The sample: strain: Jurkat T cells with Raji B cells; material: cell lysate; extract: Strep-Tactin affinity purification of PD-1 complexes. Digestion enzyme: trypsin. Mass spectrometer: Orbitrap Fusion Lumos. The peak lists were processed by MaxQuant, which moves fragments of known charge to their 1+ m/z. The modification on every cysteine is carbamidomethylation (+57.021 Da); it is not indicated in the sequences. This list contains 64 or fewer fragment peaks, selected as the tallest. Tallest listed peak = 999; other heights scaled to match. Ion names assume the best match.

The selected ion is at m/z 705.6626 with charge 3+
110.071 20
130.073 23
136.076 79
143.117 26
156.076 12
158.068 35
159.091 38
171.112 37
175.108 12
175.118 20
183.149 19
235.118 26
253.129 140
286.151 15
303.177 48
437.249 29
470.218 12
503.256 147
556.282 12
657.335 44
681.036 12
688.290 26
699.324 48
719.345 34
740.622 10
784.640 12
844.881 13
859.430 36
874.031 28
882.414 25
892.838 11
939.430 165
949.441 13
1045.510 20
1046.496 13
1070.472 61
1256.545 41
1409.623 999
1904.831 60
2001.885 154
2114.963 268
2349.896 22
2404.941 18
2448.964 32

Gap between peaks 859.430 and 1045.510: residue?
The gap amounts to 186.080; the matching residue is tryptophan (W) at residue mass 186.079.

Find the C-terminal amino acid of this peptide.
Lysine, K.

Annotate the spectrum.
imm(H) at 110.071, imm(Y) at 136.076, a2 at 143.117, imm(W) at 159.091, b2 at 171.112, y8(2+) at 470.218, y5 at 556.282, y6 at 719.345, y14(2+) at 844.881, b9 at 859.430, y7 at 882.414, y8 at 939.430, b10 at 1045.510, y9 at 1070.472, y10 at 1256.545, y18 at 2001.885, prec at 2114.963

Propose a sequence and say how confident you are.
LGAGQFGEVWMGYYNGHTK
Assignment confidence: secure

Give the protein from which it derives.
Tyrosine-protein kinase Lck (LCK, P06239), residues 251 to 269.

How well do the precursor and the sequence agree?
Compared with the calculated m/z (705.6633), the error amounts to -1.0 ppm.